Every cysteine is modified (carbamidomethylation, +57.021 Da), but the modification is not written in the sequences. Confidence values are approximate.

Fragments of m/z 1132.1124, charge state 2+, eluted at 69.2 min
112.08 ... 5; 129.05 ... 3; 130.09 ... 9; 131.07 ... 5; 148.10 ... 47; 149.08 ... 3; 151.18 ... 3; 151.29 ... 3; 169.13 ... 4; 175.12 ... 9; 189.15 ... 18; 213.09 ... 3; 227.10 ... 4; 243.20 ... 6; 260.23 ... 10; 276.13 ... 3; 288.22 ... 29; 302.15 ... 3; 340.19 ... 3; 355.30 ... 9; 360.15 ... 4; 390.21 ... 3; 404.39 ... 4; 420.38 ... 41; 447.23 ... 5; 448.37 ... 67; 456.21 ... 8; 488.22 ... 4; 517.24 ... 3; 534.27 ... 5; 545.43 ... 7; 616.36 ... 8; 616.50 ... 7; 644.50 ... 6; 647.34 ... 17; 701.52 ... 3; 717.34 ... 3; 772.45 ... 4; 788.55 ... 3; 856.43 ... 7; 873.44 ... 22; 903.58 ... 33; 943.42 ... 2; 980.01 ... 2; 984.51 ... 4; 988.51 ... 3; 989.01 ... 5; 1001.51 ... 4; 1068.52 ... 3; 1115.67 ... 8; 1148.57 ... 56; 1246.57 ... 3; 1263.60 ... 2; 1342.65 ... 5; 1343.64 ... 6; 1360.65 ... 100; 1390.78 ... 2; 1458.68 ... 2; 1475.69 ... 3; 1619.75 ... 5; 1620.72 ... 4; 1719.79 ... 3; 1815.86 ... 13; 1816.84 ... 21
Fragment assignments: 175.12 = y1, 390.21 = y4, 447.23 = y5, 534.27 = y6, 647.34 = y7, 873.44 = y9, 1001.51 = y10, 1148.57 = y11, 1263.60 = y12, 1360.65 = y13, 1475.69 = y14, 1619.75 = y16, 1815.86 = y18, 988.51 = y19++, 189.15 = b2, 288.22 = b3, 448.37 = b4, 545.43 = b5, 644.50 = b6, 701.52 = b7, 788.55 = b8, 903.58 = b9, 1115.67 = b11, 1390.78 = b13, 302.15 = y3-NH3, 517.24 = y6-NH3, 856.43 = y9-NH3, 1246.57 = y12-NH3, 1342.65 = y13-H2O, 1343.64 = y13-NH3, 260.23 = a3, 420.38 = a4, 616.50 = a6, 213.09 = int(DP), 227.10 = int(PE), 276.13 = int(FQ), 340.19 = int(PEL), 360.15 = int(PDF), 456.21 = int(PVGSD), 488.22 = int(PDFQ), 989.01 = y19++ isotope
Sequence: (+32.06)-VGVK(+32.06)PVGSDPDFQPELSGAGSR (0.90)
Elemental formula: C99H151[2H]8N27O33; Monoisotopic mass: 2262.2096 Da; Precursor mass error: +0.3 ppm; Explained intensity: 78%; Backbone bonds with an ion: 17 of 21; Protein: Thioredoxin-like protein 1 (Txnl1, Q8CDN6); Location: 2-23; Order taken from the database: V1-G2, P14-E15, A19-S21

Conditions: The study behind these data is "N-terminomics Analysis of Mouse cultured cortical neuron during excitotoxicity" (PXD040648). The sample originates from Mus musculus. The study asks which neuronal proteins are proteolytically processed during glutamate-induced excitotoxicity, using N-terminomics (TAILS) on cultured mouse cortical neurons. Untreated neurons and neurons treated with 100 µM glutamate, with or without 20 µM calpeptin, for 30 or 240 min were differentially dimethyl-labelled and combined 1:1, in three biological replicates. These runs appear to be fractions of a calpeptin plus glutamate, 240 min, replicate 3 mix. Recorded for this sample: strain: C57BL/6; material: primary cortical neurons (embryonic, 7 days in vitro); medium: neurobasal medium with B27; extract: N-terminal peptide enrichment (TAILS); fraction: fraction 1. The proteins were cleaved with trypsin. Peptides were fragmented with HCD and the spectra were recorded on LTQ Orbitrap.